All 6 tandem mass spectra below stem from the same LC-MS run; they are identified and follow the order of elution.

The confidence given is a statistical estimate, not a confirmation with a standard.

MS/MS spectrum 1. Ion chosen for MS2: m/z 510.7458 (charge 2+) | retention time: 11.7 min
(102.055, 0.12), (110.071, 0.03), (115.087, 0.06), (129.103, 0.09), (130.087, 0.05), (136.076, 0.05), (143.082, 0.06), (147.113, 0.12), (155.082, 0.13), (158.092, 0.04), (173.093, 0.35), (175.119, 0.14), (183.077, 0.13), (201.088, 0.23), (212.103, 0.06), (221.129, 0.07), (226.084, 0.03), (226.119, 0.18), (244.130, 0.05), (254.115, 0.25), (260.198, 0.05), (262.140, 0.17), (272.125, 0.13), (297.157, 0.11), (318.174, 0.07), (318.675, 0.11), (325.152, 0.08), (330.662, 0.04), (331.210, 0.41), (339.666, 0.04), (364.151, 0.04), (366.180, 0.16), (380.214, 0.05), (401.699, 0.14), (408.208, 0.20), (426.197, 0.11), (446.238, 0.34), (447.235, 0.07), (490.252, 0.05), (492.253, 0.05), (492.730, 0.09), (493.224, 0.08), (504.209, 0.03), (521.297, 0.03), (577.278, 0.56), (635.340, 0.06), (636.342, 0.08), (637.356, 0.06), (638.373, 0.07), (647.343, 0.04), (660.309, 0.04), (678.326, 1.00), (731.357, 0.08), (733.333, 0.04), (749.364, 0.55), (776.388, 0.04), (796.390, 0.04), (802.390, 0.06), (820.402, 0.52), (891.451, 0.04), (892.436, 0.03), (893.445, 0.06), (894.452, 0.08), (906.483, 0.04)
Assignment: EAAATMDGVR
Conf.: confident, 99%
Alternative assignments: -
PTMs: none; Formula: C40H69N13O16S; Explained intensity: 68%; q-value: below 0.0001; Protein: Tryptophan--tRNA ligase (trpS, Q72FS1)
Fragment annotation:
678.326	y6
577.278	y5
749.364	y7
820.402	y8
331.210	y3
173.093	a2
446.238	y4
254.115	b3-H2O
201.088	b2
366.180	y7-H2O^2+
175.119	y1
401.699	y8-H2O^2+
272.125	b3
183.077	b2-H2O
102.055	a1
426.197	b5-H2O
731.357	y7-H2O
325.152	b4-H2O
143.082	internal AA
802.390	y8-H2O
115.087	internal AA-CO
244.130	a3
330.662	y6-H2O^2+
660.309	y6-H2O
158.092	y1-NH3
339.666	y6^2+

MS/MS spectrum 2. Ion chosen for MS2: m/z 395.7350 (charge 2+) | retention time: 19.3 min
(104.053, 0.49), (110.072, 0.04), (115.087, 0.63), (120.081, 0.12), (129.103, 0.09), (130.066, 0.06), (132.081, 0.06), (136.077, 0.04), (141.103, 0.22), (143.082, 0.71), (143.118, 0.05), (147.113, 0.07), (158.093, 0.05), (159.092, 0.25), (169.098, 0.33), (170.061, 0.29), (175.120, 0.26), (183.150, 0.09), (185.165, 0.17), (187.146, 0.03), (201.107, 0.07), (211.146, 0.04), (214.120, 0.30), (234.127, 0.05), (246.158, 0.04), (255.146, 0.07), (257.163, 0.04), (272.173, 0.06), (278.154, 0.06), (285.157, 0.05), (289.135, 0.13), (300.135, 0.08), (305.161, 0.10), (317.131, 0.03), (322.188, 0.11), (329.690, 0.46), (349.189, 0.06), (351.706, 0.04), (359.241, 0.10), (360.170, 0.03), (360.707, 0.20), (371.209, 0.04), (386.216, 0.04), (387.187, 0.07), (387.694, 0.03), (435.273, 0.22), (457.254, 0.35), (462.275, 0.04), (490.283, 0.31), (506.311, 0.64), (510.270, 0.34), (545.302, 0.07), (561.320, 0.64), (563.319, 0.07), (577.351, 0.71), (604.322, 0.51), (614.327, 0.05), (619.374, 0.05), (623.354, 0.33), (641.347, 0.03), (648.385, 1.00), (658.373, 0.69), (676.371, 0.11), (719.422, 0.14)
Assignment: AAAAAIFR
Conf.: confident, 99%
Alternative assignments: -
PTMs: none; Formula: C36H59N11O9; Explained intensity: 40%; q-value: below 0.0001; Protein: ADP-heptose synthase, putative (DVU_3361, Q725R3)
Fragment annotation:
648.385	y6
143.082	b2
577.351	y5
506.311	y4
115.087	a2
214.120	b3
175.120	y1
435.273	y3
719.422	y7
120.081	immonium F
322.188	y2
305.161	y2-NH3
285.157	b4
158.093	y1-NH3
257.163	a4
351.706	y7-NH3^2+
Probable co-eluting peptide: MPAMLAR [z=2] - y2 246.158, y3 359.241, y4 490.283, y5 561.320, y6 658.373

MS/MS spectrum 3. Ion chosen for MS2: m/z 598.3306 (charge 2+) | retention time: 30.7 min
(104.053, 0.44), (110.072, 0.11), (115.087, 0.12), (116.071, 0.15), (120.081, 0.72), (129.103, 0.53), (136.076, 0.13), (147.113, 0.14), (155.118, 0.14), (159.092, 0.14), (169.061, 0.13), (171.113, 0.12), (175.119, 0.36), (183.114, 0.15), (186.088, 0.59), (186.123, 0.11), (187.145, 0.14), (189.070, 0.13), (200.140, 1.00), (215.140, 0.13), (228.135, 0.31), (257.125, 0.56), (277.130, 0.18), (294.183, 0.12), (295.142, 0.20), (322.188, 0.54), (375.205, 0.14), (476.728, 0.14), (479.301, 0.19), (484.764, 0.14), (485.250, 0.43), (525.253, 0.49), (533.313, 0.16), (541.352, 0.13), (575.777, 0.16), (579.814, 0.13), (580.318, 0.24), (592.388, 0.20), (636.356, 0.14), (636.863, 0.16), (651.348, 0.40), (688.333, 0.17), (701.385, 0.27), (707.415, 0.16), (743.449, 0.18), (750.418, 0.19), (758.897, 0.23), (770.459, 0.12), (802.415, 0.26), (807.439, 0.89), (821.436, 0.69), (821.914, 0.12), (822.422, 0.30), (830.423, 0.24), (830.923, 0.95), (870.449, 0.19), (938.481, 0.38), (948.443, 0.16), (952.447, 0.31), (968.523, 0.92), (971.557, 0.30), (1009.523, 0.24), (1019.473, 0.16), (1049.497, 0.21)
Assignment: NLFNDIGKFK
Conf.: confident, 99%
Alternative assignments: -
PTMs: none; Formula: C56H86N14O15; Explained intensity: 25%; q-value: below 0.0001; Protein: Enolase (MMP1328, Q6LXM2)
Fragment annotation:
200.140	a2
968.523	y8
120.081	immonium F
129.103	y1-H2O
228.135	b2
592.388	y5
479.301	y4
707.415	y6
484.764	y8^2+
375.205	b3
147.113	y1
294.183	y2
Probable co-eluting peptide: ANAMGVTLDFR [z=2] - y1 175.119, b2 186.088, b3 257.125, y2 322.188, y5 651.348, y6 750.418, y7 807.439, y8 938.481, y9 1009.523

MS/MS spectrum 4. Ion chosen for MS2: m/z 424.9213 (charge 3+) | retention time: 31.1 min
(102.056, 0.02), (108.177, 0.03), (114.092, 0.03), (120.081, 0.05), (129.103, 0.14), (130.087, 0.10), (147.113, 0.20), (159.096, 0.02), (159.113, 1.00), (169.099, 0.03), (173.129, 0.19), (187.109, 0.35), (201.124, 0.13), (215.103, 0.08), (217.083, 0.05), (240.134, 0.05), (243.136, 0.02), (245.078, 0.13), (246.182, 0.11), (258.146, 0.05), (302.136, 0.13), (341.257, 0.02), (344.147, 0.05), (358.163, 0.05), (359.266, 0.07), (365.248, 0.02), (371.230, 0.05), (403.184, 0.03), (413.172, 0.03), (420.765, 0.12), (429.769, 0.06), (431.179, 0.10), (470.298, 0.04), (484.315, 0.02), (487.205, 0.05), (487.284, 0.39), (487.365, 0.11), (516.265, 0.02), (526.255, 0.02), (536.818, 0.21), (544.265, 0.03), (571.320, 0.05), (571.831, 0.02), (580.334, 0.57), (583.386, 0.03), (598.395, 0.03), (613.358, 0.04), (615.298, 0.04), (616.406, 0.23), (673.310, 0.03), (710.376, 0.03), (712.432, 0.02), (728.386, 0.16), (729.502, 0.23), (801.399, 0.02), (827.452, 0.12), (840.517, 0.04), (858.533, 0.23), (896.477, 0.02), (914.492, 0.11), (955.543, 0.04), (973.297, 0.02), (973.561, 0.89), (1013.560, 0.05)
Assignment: ISVDEIEKIVK
Conf.: confident, 99%
Alternative assignments: -
PTMs: none; Formula: C57H101N13O19; Explained intensity: 86%; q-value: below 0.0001; Protein: Proteasome subunit alpha (psmA, Q6M0L9)
Fragment annotation:
159.113	internal SV-CO
973.561	y8
580.334	y10^2+
487.284	y8^2+
187.109	internal SV
858.533	y7
616.406	y5
536.818	y9^2+
147.113	y1
173.129	a2
129.103	y1-H2O
245.078	internal DE
201.124	b2
302.136	internal SVD
420.765	y7-H2O^2+
914.492	b8
246.182	y2
487.365	y4
130.087	y1-NH3
431.179	internal SVDE
215.103	internal VD
359.266	y3
429.769	y7^2+
358.163	internal DEI
258.146	internal EK
240.134	internal EK-H2O
487.205	internal DEIE
371.230	internal IEK
217.083	internal DE-CO
344.147	internal VDE
955.543	y8-H2O
840.517	y7-H2O
470.298	internal EKIV
544.265	b5
169.099	internal SV-H2O
598.395	y5-H2O
526.255	b5-H2O
102.056	immonium E
896.477	b8-H2O
484.315	internal IEKI
365.248	y6^2+
243.136	internal EI
341.257	y3-H2O
516.265	a5

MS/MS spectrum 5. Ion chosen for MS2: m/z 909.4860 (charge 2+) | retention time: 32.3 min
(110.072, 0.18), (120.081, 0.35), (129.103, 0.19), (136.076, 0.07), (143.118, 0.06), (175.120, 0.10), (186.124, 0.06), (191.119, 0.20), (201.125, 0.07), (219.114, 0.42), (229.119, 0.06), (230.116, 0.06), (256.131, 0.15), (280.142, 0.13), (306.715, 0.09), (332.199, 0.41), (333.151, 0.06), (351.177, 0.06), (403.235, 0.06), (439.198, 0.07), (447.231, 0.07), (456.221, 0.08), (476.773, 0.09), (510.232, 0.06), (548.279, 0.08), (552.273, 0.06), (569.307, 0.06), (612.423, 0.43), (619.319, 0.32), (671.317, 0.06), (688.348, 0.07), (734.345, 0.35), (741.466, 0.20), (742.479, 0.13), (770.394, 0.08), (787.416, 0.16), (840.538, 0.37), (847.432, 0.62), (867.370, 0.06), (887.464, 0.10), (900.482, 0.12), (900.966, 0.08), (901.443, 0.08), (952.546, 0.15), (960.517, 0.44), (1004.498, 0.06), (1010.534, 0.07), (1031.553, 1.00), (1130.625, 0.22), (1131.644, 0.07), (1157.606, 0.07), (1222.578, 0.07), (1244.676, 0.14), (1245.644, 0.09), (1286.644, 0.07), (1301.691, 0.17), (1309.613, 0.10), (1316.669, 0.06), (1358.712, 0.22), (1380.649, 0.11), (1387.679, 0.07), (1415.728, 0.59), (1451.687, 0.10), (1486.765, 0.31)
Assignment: AFLAGGGNVAILDATNASR
Conf.: confident, 99%
Alternative assignments: -
PTMs: none; Formula: C78H128N24O26; Explained intensity: 63%; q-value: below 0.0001; Protein: 6-phosphofructo-2-kinase/fructose-2, 6-biphosphatase (DVU_3147, Q726G1)
Fragment annotation:
1031.553	y10
847.432	y8
1415.728	y15
960.517	y9
219.114	b2
332.199	b3
734.345	y7
120.081	immonium F
619.319	y6
1486.765	y16
1130.625	y11
1358.712	y14
191.119	a2
1301.691	y13
787.416	b9
1244.676	y12
900.482	precursor-H2O^2+
175.120	y1
770.394	b9-NH3
548.279	y5
900.966	precursor-NH3^2+
447.231	y4
201.125	internal LD-CO
688.348	b8
229.119	internal LD
671.317	b8-NH3
403.235	b4
Probable co-eluting peptide: SPAIAASAM[+15.9949]ATVDELSGGR [z=2] - b3 256.131, y12 1222.578, y13 1309.613, y14 1380.649, y15 1451.687

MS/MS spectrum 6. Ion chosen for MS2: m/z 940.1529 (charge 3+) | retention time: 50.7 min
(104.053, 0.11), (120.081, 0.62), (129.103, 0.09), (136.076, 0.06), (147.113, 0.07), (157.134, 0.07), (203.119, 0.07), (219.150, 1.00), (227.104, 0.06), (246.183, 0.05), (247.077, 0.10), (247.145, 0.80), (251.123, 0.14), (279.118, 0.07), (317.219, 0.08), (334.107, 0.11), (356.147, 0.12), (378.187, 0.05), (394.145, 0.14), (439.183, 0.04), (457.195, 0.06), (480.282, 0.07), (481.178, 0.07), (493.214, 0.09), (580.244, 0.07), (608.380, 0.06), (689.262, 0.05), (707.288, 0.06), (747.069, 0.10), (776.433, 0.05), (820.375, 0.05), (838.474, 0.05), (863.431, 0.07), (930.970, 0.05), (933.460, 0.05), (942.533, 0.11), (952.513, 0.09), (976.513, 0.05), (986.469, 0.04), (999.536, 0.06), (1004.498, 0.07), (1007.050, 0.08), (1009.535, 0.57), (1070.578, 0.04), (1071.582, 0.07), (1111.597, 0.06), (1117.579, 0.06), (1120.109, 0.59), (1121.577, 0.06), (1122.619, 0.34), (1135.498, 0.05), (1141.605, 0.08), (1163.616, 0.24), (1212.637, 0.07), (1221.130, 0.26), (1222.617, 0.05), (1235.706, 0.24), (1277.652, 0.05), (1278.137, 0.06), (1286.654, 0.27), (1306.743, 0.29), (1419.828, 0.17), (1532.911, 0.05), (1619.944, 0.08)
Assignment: VFMDSPEETYSLLALIGNTEKYAVK
Conf.: confident, 99%
Alternative assignments: -
PTMs: none; Formula: C128H200N28O41S; Explained intensity: 86%; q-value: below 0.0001; Protein: Fructose-1,6-bisphosphate aldolase/phosphatase (fbp, Q6M0F4)
Fragment annotation:
219.150	a2
247.145	b2
120.081	immonium F
1120.109	y20^2+
1009.535	y9
1122.619	y10
1306.743	y12
1286.654	y23^2+
1221.130	y22^2+
1163.616	y21^2+
1235.706	y11
1419.828	y13
394.145	internal FMD
251.123	internal FM-CO
356.147	internal PEE
334.107	internal MDS
104.053	immonium M
942.533	y17^2+
247.077	internal MD
129.103	y1-H2O
952.513	y8
493.214	b4
1619.944	y15
1007.050	y18^2+
317.219	y3
1071.582	y19^2+
147.113	y1
279.118	internal FM
480.282	y4
481.178	internal FMDS
580.244	b5
1111.597	y20-NH3^2+
227.104	internal PE
457.195	internal PEET
136.076	immonium Y
1278.137	b23-H2O^2+
608.380	y5
707.288	internal PEETYS
246.183	y2
378.187	b3
838.474	y7
1277.652	y23-H2O^2+
1532.911	y14

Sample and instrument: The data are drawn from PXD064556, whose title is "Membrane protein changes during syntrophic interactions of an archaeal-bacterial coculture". The study's record names Nitratidesulfovibrio vulgaris str. Hildenborough and Methanococcus maripaludis S2. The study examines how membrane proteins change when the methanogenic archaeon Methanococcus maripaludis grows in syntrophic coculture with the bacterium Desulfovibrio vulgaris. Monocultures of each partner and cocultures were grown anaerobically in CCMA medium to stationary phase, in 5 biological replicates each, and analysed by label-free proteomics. Digestion was done with trypsin. MS/MS on Orbitrap Exploris 480, fragmentation by HCD.